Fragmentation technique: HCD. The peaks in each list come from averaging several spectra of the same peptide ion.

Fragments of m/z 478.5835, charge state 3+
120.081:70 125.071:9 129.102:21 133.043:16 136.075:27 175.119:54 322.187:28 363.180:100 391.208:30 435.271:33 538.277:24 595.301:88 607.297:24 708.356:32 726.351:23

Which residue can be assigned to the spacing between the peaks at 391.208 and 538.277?
The difference is 147.069, which corresponds to phenylalanine (F), residue mass 147.068.

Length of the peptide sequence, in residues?
Peptide length = 11 residues.

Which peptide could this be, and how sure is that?
1) RYAFSTLC[Carbamidomethyl]LFR | near certain, 99%

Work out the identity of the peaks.
y(1)+ +R at 175.119 | y(2)+ +F at 322.187 | y(3)+ +L at 435.271 | y(4)+ +C[Carbamidomethyl] at 595.301 | b(3)+ +RYA at 391.208 | b(4)+ +F at 538.277 | b(6)+ +ST at 726.351 | b(5)-H2O+ at 607.297 | F immonium at 120.081 | C(cam) immonium at 133.043 | Y immonium at 136.075

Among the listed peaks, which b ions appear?
b3, b4 and b6.

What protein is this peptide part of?
Rhamnosyltransferase WbbL (wbbL, P36667), residues 110 to 120.